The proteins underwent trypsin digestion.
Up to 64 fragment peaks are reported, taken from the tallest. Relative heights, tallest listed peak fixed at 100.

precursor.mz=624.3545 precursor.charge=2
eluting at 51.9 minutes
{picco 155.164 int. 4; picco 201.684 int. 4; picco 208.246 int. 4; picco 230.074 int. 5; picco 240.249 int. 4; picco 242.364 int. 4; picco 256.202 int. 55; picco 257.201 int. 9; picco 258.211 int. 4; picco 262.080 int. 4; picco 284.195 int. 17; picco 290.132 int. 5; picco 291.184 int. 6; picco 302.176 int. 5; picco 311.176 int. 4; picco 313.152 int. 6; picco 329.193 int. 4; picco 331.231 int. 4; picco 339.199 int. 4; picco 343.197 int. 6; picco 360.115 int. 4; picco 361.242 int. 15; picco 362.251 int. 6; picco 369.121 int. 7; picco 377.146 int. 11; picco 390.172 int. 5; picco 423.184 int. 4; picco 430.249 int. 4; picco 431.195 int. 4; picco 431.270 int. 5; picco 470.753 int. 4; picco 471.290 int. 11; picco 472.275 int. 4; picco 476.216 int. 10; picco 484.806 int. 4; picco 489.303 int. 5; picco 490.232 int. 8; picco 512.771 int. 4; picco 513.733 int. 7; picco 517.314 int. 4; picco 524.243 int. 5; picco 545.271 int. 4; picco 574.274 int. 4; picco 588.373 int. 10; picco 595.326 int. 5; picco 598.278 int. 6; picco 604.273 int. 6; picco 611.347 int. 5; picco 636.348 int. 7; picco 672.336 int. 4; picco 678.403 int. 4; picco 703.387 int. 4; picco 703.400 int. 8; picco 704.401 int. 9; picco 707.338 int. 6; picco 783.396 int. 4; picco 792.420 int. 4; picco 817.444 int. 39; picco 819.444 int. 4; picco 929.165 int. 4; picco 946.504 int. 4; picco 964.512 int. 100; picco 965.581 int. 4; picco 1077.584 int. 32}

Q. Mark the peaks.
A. 256.202 a2 | 284.195 b2 | 343.197 y6-18(2+) | 361.242 y3 | 377.146 internal-FND | 431.270 b3 | 471.290 y4-18 | 472.275 y4-17 | 476.216 internal-FNDV | 489.303 y4 | 490.232 internal-LFND | 588.373 y5 | 703.400 y6 | 817.444 y7 | 946.504 y8-18 | 964.512 y8 | 1077.584 y9

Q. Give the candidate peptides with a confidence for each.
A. (cam)-LLFNDVQTLK (good, 85%); alternatively another sequence or form (speculative, 15%)